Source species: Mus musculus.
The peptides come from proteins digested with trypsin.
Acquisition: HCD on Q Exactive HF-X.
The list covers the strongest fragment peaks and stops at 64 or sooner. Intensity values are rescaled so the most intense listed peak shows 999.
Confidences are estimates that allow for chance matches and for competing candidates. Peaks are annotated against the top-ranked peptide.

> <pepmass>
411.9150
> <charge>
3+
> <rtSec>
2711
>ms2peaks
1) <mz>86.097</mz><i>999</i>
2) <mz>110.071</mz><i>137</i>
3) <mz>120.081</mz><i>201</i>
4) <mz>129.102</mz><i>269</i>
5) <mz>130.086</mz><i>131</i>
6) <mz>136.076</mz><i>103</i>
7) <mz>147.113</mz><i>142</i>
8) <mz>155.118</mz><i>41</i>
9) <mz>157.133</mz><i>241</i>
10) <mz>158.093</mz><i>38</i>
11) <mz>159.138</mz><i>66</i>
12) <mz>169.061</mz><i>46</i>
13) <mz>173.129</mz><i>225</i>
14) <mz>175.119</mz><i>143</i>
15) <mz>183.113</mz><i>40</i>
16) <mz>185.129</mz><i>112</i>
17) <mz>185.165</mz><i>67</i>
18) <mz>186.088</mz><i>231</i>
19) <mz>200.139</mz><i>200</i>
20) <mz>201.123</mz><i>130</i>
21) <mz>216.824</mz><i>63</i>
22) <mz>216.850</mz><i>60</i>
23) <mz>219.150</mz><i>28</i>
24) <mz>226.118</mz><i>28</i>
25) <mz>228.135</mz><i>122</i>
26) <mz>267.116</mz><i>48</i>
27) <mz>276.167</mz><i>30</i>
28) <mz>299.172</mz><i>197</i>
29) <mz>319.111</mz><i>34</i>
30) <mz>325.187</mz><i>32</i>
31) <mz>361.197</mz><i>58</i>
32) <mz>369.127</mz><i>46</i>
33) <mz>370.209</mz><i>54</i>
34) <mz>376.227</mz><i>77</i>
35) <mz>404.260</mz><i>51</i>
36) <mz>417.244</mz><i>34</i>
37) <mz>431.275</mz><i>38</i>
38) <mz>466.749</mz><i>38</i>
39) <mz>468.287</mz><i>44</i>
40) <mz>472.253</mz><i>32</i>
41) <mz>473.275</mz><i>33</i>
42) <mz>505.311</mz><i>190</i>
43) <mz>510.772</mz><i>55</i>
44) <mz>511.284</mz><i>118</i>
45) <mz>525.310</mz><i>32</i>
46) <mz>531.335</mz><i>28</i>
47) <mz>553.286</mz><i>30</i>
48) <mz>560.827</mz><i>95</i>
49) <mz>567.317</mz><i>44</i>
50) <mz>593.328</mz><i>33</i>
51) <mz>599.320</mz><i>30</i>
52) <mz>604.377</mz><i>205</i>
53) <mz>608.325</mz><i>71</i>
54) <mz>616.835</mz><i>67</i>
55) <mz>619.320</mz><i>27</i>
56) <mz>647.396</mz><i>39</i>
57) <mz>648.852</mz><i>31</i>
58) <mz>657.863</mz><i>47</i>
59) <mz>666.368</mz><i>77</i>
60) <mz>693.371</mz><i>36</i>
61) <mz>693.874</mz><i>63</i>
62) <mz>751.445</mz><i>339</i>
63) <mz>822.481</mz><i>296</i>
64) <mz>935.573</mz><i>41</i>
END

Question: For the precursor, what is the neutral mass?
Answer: The m/z less the proton mass (1.00728), all multiplied by 3, is 1232.723 Da.

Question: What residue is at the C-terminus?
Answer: Arginine, i.e. R.

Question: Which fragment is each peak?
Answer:
175.119,y1
276.167,y2
404.260,y3
505.311,y4
604.377,y5
751.445,y6
376.227,y6 2+
822.481,y7
935.573,y8
468.287,y8 2+
525.310,y9 2+
560.827,y10 2+
185.129,b2
299.172,b3
158.093,y1-NH3
157.133,a2
173.129,int VT-CO
183.113,int VT-H2O
186.088,int AN
200.139,int NL-CO
201.123,int VT
228.135,int NL
370.209,int ANLA
86.097,imm L/I
120.081,imm F

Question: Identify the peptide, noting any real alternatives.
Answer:
1. IANLAFVTKTR, 99%